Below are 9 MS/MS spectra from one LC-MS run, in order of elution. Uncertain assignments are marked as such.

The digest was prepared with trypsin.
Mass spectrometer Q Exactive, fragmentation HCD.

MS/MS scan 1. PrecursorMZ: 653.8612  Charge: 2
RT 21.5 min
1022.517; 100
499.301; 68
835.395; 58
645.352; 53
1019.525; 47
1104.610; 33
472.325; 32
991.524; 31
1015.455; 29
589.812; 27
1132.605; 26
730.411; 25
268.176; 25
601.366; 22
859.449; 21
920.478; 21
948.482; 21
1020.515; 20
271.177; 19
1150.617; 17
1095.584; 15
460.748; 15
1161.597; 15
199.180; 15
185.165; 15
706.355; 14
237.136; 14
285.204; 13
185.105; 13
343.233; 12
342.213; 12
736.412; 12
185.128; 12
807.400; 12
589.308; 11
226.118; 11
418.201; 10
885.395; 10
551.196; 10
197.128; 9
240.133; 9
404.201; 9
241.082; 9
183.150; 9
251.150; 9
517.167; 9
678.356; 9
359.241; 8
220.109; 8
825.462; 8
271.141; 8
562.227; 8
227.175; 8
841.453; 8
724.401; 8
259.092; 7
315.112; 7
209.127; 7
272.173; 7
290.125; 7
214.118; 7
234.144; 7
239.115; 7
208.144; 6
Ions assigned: no assignments
Top candidate: no reliable match

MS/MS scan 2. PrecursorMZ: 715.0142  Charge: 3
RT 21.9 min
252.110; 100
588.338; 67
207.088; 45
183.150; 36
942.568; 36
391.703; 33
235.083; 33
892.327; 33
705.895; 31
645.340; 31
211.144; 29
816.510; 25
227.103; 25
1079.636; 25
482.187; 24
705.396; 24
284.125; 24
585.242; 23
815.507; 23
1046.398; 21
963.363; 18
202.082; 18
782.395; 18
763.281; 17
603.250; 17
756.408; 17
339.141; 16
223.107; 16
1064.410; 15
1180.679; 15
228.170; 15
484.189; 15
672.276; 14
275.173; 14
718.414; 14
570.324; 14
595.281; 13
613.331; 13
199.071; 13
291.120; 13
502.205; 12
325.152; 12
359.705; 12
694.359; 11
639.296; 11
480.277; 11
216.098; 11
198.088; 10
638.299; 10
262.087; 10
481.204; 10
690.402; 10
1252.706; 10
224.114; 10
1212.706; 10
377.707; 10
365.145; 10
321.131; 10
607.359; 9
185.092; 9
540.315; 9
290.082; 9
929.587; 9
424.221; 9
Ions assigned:
y9 942.568
y10 +H 1079.636
y10²⁺ 540.315
y11 +T 1180.679
b2 +HN 252.110
b3 +S 339.141
b4 +Y 502.205
b5 +T 603.250
b6 +C(+57.02) 763.281
b7 +E 892.327
b8 +A 963.363
b8²⁺ 482.187
b9 +T 1064.410
y2-H2O 228.170
b2-NH3 235.083
b3-H2O 321.131
b4-H2O 484.189
b5-H2O 585.242
b9-H2O 1046.398
a2 224.114
internal-NSY 365.145
Top candidate: HNSYTC(+57.02)EATHKTST(-18.01)SPIVK [15%]; HNSYTC(+57.02)EATHKT(-18.01)STSPIVK [15%]; HNSYTC(+57.02)EATHKTSTS(-18.01)PIVK [10%]; HNSYTC(+57.02)EATHKTS(-18.01)TSPIVK [5%]

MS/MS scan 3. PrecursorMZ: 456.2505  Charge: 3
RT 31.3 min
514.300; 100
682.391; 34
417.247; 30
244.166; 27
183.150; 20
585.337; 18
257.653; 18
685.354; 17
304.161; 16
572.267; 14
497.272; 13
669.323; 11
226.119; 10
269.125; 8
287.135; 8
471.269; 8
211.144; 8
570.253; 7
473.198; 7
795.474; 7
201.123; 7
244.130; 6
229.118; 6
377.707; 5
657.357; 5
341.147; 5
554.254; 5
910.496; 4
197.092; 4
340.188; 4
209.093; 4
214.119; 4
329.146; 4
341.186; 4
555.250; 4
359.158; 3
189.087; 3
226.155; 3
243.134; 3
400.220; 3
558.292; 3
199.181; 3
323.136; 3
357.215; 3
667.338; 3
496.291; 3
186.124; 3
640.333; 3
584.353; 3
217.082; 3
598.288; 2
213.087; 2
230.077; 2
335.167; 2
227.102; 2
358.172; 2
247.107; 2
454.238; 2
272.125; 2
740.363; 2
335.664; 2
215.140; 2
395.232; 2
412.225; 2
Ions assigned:
y2 +ER 304.161
y3 +I 417.247
y4 +P 514.300
y4²⁺ 257.653
y5 +A 585.337
y6 +P 682.391
y7 +L 795.474
y8 +D 910.496
b2 +VN 214.119
b3 +N(+0.98) 329.146
b5 +KD 572.267
b6 +L 685.354
y2-NH3 287.135
y3-NH3 400.220
y4-H2O 496.291
y4-NH3 497.272
b2-NH3 197.092
b5-H2O 554.254
b6-H2O 667.338
a2 186.124
a6 657.357
internal-LP-CO 183.150
internal-DL-CO 201.123
internal-LP 211.144
internal-IE-CO 215.140
internal-DL 229.118
internal-NN(+0.98) 230.077
internal-IE 243.134
internal-N(+0.98)K 244.130
internal-PIE 340.188
internal-KDL 357.215
internal-NN(+0.98)K 358.172
internal-N(+0.98)KD 359.158
internal-NN(+0.98)KD 473.198
Top candidate: VNN(+0.98)KDLPAPIER [95%]

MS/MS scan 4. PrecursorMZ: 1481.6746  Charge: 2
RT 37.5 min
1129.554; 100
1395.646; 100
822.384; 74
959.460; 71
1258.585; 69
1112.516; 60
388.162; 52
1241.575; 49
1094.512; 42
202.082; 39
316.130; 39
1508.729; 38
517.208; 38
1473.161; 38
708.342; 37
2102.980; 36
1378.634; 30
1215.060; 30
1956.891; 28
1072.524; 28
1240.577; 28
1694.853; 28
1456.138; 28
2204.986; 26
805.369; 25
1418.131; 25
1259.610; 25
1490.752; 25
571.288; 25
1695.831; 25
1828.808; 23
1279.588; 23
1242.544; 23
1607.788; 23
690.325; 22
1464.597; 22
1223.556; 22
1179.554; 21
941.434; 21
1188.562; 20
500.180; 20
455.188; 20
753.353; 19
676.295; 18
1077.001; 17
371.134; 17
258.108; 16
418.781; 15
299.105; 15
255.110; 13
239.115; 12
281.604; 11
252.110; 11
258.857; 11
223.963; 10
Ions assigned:
y4 571.288
y5 +H 708.342
y6 +N 822.384
y7 +H 959.460
y8 +L 1072.524
y9 +G 1129.554
y10 +E 1258.585
y11 +H 1395.646
y12 +L 1508.729
y13 +V 1607.788
y14 +S 1694.853
y17 +FTC(+57.02) 2102.980
y21²⁺ 1223.556
b2 +SN 202.082
b3 +W 388.162
b4 +E 517.208
y5-H2O 690.325
y6-NH3 805.369
y7-H2O 941.434
y9-NH3 1112.516
y10-H2O 1240.577
y10-NH3 1241.575
y11-NH3 1378.634
y12-H2O 1490.752
y20-NH3²⁺ 1179.554
y21-NH3²⁺ 1215.060
y22-NH3²⁺ 1279.588
b3-NH3 371.134
b4-NH3 500.180
precursor-NH3²⁺ 1473.161
internal-HN 252.110
internal-EAG 258.108
internal-WE 316.130
Top candidate: SNWEAGNTFTC(+57.02)SVLHEGLHNHH(+57.02)TEK [45%]; SNWEAGNTFTC(+57.02)SVLHEGLHNHHTE(+57.02)K [20%]

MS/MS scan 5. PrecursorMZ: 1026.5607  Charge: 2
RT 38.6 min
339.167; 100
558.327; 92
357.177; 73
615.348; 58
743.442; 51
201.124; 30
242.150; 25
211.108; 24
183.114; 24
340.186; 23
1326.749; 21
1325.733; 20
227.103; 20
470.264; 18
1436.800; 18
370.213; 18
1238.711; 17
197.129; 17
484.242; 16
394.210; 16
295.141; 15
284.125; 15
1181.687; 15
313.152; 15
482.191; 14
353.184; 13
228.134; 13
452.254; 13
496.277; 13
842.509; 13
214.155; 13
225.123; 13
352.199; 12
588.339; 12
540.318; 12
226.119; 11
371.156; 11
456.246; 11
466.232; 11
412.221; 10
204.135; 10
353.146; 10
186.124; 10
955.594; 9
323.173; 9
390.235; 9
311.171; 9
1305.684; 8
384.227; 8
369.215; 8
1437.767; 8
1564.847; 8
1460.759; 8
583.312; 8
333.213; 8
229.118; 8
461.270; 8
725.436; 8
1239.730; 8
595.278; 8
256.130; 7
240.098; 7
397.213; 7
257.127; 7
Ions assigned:
y3 +SVK 333.213
y5 +GA 461.270
y6 +P 558.327
y7 +K(+57.02) 743.442
y8 +V 842.509
y9 +L 955.594
y11 +PE 1181.687
y12 +G 1238.711
y13 +S 1325.733
b2 +EV 229.118
b3 +Q 357.177
b4 +L 470.264
y6-H2O 540.318
y7-H2O 725.436
y14-NH3 1437.767
y15-H2O 1564.847
b2-H2O 211.108
b3-H2O 339.167
b4-H2O 452.254
a2 201.124
internal-QL-CO 214.155
internal-PGA 226.119
internal-PE 227.103
internal-VQ 228.134
internal-QL 242.150
internal-GPE 284.125
internal-PGAS 313.152
internal-PEL 340.186
internal-ESGP 371.156
internal-PGASV 412.221
Top candidate: EVQLQESGPELVK(+57.02)PGASVK [40%]; EVQLQESGPELVKPGASVK(+57.02) [35%]

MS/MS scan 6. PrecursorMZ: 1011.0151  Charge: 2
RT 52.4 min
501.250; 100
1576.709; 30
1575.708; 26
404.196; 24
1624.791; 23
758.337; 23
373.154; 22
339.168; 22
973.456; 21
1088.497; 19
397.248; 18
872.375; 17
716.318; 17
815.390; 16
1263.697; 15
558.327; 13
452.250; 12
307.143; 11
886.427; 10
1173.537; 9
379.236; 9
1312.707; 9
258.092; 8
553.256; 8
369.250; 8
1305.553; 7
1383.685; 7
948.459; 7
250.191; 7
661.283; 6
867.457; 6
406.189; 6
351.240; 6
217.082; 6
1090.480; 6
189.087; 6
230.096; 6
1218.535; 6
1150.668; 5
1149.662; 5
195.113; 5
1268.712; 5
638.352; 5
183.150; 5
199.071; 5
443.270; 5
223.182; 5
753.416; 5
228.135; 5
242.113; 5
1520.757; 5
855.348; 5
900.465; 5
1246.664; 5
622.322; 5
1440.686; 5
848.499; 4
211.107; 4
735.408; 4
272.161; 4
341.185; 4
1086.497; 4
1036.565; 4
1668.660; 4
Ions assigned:
y2 +C(+57.02)K 307.143
y3 +P 404.196
y4 +P 501.250
y5 +C(+57.02) 661.283
y6 +P 758.337
y7 +N 872.375
y9 +TI 1086.497
y10 +S 1173.537
y12 +PI 1383.685
y13 +G 1440.686
y15 +PS 1624.791
b3 +(+26.02)-KLE 397.248
b6 +PSG 638.352
b7 +P 735.408
b8 +I 848.499
b10 +ST 1036.565
b11 +I 1149.662
b12 +N 1263.697
b14 +PC(+57.02) 1520.757
y7-NH3 855.348
b2-H2O 250.191
b3-H2O 379.236
b12-NH3 1246.664
a3 369.250
internal-ST 189.087
internal-PP 195.113
internal-IN 228.135
internal-PC(+57.02)-CO 230.096
internal-PSG 242.113
internal-PC(+57.02) 258.092
internal-PSGP 339.168
internal-PSGPI 452.250
b11 13C 1150.668
Top candidate: (+26.02)-KLEPSGPISTINPC(+57.02)PPC(+57.02)K [85%]

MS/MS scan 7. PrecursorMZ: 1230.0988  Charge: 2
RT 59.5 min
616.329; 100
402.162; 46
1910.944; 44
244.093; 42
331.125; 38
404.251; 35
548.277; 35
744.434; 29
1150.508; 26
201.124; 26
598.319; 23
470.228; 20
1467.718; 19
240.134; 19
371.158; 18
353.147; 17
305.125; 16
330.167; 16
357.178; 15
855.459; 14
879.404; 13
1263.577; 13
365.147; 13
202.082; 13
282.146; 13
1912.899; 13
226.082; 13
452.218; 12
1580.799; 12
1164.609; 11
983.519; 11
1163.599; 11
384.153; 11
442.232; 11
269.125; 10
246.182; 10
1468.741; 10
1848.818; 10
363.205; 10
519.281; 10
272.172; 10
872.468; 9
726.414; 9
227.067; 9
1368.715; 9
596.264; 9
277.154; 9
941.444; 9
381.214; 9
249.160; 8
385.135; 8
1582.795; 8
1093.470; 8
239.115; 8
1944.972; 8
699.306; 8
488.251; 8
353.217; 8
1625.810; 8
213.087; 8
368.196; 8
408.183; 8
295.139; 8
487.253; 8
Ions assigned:
y2 +VK 246.182
y4 +GT 404.251
y5 +D 519.281
y6 +P 616.329
y7 +K 744.434
y8 +Q 872.468
y10 +YQ 1163.599
y12 +NW(+3.99) 1467.718
y13 +L 1580.799
y16 +SNY 1944.972
b4 402.162
y6-H2O 598.319
y7-H2O 726.414
y8-NH3 855.459
y9-NH3 983.519
b3-H2O 269.125
b4-H2O 384.153
b4-NH3 385.135
b7-NH3 699.306
internal-SQD 331.125
internal-QDI 357.178
internal-SNY 365.147
internal-PDGT 371.158
internal-PDGTV 470.228
y10 13C 1164.609
Top candidate: ASQDISNYLNW(+3.99)YQQKPDGTVK [85%]

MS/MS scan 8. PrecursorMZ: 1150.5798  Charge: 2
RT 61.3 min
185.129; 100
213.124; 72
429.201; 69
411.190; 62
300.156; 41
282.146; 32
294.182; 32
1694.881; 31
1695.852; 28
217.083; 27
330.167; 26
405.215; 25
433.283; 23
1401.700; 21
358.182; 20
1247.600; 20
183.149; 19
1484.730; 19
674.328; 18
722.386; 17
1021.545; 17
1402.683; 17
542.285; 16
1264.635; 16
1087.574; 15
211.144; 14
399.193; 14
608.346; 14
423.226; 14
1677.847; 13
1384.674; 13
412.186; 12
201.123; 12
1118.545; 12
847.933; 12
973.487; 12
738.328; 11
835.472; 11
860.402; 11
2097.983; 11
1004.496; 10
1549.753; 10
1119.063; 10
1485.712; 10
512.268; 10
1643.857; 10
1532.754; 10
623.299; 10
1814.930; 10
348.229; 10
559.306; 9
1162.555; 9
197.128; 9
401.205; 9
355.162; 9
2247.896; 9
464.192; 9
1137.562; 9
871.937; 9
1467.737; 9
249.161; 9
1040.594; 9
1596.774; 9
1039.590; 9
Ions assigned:
y2 +FK 294.182
y3 +E 423.226
y5 +GK 608.346
y6 +N 722.386
y7 +L 835.472
y8 +W 1021.545
y10 +QD 1264.635
y11 +H 1401.700
b2 +(+26.02)-SV 213.124
b3 +S 300.156
b4 +E 429.201
b5 +L 542.285
y3-H2O 405.215
y10-NH3 1247.600
y11-NH3 1384.674
y12-CH4SO 1484.730
y14-CH4SO 1694.881
b3-H2O 282.146
b4-H2O 411.190
a2 185.129
a4 401.205
internal-LP-CO 183.149
internal-LP 211.144
internal-SE 217.083
internal-SEL 330.167
internal-PIM(+15.99) 358.182
internal-PIM(+15.99)HQ 623.299
internal-PIM(+15.99)HQD 738.328
Top candidate: (+26.02)-SVSELPIM(+15.99)HQDWLNGKEFK [70%]; (+26.02)-SVSELP(+15.99)IMHQDWLNGKEFK [20%]

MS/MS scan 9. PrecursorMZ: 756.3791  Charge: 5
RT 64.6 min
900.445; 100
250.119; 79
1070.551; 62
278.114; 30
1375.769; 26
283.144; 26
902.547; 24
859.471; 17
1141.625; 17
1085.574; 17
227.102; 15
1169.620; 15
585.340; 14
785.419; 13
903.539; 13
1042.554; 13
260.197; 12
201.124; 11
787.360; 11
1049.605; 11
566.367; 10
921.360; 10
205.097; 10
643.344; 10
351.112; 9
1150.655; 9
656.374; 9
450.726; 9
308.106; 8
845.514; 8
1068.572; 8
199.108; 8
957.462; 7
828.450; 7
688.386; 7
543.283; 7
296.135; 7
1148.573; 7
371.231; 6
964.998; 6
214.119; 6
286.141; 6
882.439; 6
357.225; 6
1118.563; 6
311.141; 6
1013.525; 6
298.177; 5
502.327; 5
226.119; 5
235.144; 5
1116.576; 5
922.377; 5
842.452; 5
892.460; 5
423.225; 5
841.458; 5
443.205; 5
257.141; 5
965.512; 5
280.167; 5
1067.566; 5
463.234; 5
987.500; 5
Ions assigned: no assignments
Top candidate: unknown